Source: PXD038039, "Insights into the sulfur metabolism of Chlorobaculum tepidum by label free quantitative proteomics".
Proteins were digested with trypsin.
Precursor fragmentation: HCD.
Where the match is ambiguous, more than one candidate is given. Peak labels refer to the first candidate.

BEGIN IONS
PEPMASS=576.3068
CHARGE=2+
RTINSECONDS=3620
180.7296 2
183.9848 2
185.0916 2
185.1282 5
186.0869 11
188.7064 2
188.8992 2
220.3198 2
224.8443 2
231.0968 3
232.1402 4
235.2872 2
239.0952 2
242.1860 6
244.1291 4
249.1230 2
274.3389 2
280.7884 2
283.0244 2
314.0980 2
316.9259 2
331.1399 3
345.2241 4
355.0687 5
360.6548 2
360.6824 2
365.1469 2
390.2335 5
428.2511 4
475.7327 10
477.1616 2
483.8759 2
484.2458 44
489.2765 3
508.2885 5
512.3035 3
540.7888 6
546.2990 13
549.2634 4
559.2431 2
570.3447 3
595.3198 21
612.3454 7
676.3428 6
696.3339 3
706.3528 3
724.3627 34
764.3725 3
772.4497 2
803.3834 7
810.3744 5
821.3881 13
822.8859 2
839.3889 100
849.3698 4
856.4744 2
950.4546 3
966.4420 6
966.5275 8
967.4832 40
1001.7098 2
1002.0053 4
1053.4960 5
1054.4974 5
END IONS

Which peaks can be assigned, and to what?
185.1282 is b2, 232.1402 is y2, 242.1860 is LK internal, 244.1291 is KD internal, 345.2241 is y3, 428.2511 is b4, 475.7327 is y8-NH3^2+, 484.2458 is y8^2+, 508.2885 is y4, 540.7888 is y9^2+, 595.3198 is y5, 706.3528 is y6-H2O, 724.3627 is y6, 839.3889 is y7, 950.4546 is y8-NH3, 967.4832 is y8

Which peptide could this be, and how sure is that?
ALKDESYLGR
P(correct): 99%
Also possible: none

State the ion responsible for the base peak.
m/z 839.3889, ion y7, the last 7 residues (DESYLGR), charge 1+.